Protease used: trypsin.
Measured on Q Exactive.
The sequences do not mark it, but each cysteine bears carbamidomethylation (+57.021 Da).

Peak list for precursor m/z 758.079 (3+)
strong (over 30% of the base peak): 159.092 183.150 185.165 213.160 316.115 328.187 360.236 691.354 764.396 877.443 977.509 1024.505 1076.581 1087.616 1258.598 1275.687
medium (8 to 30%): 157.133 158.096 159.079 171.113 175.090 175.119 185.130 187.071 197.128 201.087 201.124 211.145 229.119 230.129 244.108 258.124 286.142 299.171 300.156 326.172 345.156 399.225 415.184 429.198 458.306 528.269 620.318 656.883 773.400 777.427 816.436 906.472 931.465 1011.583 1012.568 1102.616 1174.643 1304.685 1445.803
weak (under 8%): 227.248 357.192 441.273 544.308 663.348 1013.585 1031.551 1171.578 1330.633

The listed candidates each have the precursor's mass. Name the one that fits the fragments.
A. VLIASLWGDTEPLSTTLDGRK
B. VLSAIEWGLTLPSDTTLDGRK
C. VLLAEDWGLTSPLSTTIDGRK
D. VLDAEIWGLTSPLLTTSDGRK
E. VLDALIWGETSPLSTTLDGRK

D: VLDAEIWGLTSPLLTTSDGRK.

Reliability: firm
What each peak is:
159.092,immonium W
185.165,a2
213.160,b2
286.142,int TSP
300.156,int LDA
316.115,int DAE
328.187,b3
357.192,int IWG
360.236,y3
399.225,b4
429.198,int LDAE
528.269,b5
544.308,y10²⁺
663.348,y6
764.396,y7
816.436,y15²⁺
1087.616,y10
1174.643,y11
1275.687,y12
1445.803,y14
Probably mixed in: WASFFWAQSMVR [z=2] - y1 175.119, b2 258.124, b3 345.156, y5 620.318, y6 691.354, y7 877.443, y8 1024.505, y9 1171.578